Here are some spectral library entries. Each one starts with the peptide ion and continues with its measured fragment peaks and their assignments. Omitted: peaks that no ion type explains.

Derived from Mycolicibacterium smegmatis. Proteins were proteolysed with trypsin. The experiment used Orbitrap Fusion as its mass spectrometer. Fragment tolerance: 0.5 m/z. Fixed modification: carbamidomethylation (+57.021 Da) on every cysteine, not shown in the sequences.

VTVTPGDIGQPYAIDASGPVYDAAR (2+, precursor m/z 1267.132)
> 136.0 : 458 imm(Y)
> 173.1 : 368 a2
> 175.1 : 374 y1
> 183.1 : 424 b2-H2O
> 201.2 : 1000 b2
> 282.1 : 621 b3-H2O
> 317.2 : 645 y3
> 383.1 : 915 b4-H2O
> 384.3 : 311 b4-H2O M+1
> 401.2 : 419 b4
> 432.4 : 252 y4
> 537.3 : 297 b6-H2O
> 765.3 : 945 b8-H2O
> 783.6 : 239 b8 or y15^2
> 848.5 : 352 y8
> 935.4 : 294 y9
> 1006.5 : 482 y10
> 1067.4 : 390 y21^2
> 1121.5 : 364 y11
> 1122.5 : 303 y11 M+1
> 1211.6 : 353 b12-NH3
> 1234.7 : 225 y12
> 1282.6 : 254 b13-NH3
Confidence in the match: 0.99

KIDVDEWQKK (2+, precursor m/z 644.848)
> 129.2 : 1000 y1-H2O
> 147.1 : 119 y1
> 159.1 : 102 imm(W)
> 214.2 : 68 a2
> 224.1 : 43 b2-H2O
> 242.2 : 41 b2
> 257.1 : 64 y2-H2O
> 275.2 : 199 y2
> 339.1 : 54 b3-H2O
> 340.2 : 69 b3-NH3
> 357.2 : 95 b3
> 385.2 : 92 y3-H2O
> 403.2 : 103 y3
> 428.3 : 59 a4
> 524.3 : 43 y8^2
> 580.9 : 86 y9^2
> 589.3 : 124 y4
> 636.1 : 154 parent-H2O^2
> 683.4 : 43 b6-NH3
> 718.4 : 160 y5
> 833.4 : 153 y6
> 834.4 : 49 y6 M+1
> 858.4 : 39 a7
> 932.5 : 118 y7
> 933.4 : 33 y7 M+1
> 1014.4 : 56 b8
> 1047.5 : 484 y8
> 1048.6 : 187 y8 M+1
> 1143.6 : 46 y9-NH3
> 1160.7 : 251 y9
> 1161.6 : 79 y9 M+1
Confidence in the match: 0.99

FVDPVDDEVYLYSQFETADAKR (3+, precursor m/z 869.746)
> 120.2 : 339 imm(F)
> 136.1 : 416 imm(Y)
> 175.1 : 198 y1
> 219.1 : 1000 a2
> 247.1 : 219 b2
> 362.2 : 204 b3
> 374.3 : 341 y3
> 459.1 : 190 b4
> 661.4 : 269 y6
> 749.7 : 218 y19^3
> 790.4 : 219 y7
> 937.5 : 239 y8
> 1152.6 : 340 y10
> 1153.6 : 204 y10 M+1
> 1315.7 : 274 y11
> 1316.6 : 158 y11 M+1
Confidence in the match: 0.99

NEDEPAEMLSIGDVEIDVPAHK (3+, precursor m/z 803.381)
> 129.1 : 245 y1-H2O
> 216.1 : 289 a2
> 226.1 : 196 b2-H2O
> 244.1 : 509 b2
> 284.2 : 310 y2
> 359.0 : 257 b3
> 434.2 : 107 y4-H2O
> 452.2 : 1000 y4
> 453.1 : 273 y4 M+1
> 471.1 : 117 b4-NH3
> 488.2 : 158 b4
> 542.2 : 181 y15^3
> 551.3 : 311 y5
> 552.3 : 134 y5 M+1
> 666.2 : 192 y6
> 761.4 : 103 y7-H2O
> 767.4 : 100 b7-H2O
> 779.5 : 198 y7
> 785.3 : 162 b7
> 797.5 : 128 parent-H2O^3
> 908.5 : 165 y8
> 909.4 : 120 y8 M+1
> 916.5 : 224 b8
> 1179.6 : 467 y11
> 1180.7 : 252 y11 M+1
> 1379.7 : 125 y13
Confidence in the match: 0.99

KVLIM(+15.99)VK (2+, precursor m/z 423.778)
> 129.1 : 1000 y1-H2O
> 147.1 : 130 y1
> 200.2 : 51 a2
> 210.2 : 44 b2-H2O
> 211.2 : 65 b2-NH3
> 246.1 : 124 y2
> 310.3 : 95 y5^2
> 324.2 : 52 b3-NH3
> 393.2 : 236 y3
> 506.3 : 137 y4
> 584.3 : 22 b5-NH3
> 619.4 : 209 y5
> 620.4 : 97 y5 M+1
> 718.5 : 140 y6
Confidence in the match: 0.99